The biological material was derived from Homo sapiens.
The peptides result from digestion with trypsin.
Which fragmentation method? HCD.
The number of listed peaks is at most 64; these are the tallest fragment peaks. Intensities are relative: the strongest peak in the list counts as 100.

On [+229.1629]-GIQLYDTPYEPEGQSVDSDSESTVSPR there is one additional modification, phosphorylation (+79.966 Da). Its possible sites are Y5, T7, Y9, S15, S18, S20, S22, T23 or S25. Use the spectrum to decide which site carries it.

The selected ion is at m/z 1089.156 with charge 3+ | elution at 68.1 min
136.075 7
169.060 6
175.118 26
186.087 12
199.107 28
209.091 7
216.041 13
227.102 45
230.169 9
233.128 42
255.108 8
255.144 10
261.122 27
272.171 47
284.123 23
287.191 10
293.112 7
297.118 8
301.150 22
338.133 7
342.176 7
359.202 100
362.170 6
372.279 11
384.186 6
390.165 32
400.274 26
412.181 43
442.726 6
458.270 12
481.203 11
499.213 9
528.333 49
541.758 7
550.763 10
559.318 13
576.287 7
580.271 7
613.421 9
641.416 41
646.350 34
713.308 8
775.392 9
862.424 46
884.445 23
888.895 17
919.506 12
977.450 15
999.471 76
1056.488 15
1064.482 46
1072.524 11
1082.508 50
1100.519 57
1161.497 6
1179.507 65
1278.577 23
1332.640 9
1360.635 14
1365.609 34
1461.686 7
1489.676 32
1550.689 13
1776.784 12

site: Y5 | peptide: [+229.1629]-GIQLY[+79.9663]DTPYEPEGQSVDSDSESTVSPR. When tested against b5 at 884.445 and b6 at 999.471, the placement at Y5 holds and the placement at T7 does not. Looking at b5 at 884.445, b6 at 999.471 and b7 at 1100.519, the match is with Y5, not with Y9. A fit to b6 at 999.471, b7 at 1100.519 and y13 at 1365.609 is obtained with Y5 and not with S15.

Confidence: confident, 99%
Peak identities:
359.202 → y3
999.471 → b6
1179.507 → y11
1100.519 → b7
1082.508 → b7-H2O
528.333 → b3
272.171 → y2
1064.482 → y10
862.424 → y8
227.102 → int EP
412.181 → int PEGQ
233.128 → int PY-CO
641.416 → b4
1365.609 → y13
646.350 → y6
1489.676 → b10
390.165 → int PYE
199.107 → int TP
261.122 → int PY
175.118 → y1
400.274 → b2
284.123 → int PEG
884.445 → b5
1278.577 → y12
888.895 → y17 2+
977.450 → y9
1056.488 → p-H3PO4 3+
1360.635 → b9
559.318 → y5
1550.689 → y15
216.041 → imm(Y(ph))
1776.784 → y17
458.270 → y4
186.087 → int GQ
372.279 → a2
1072.524 → a7
255.144 → y2-NH3
287.191 → b1
499.213 → int PEGQS
613.421 → a4
1332.640 → a9
775.392 → y7
230.169 → intact tag
293.112 → int YE
209.091 → int EP-H2O
136.075 → imm(Y)
342.176 → y3-NH3
1461.686 → a10
362.170 → int TPY
1161.497 → y11-H2O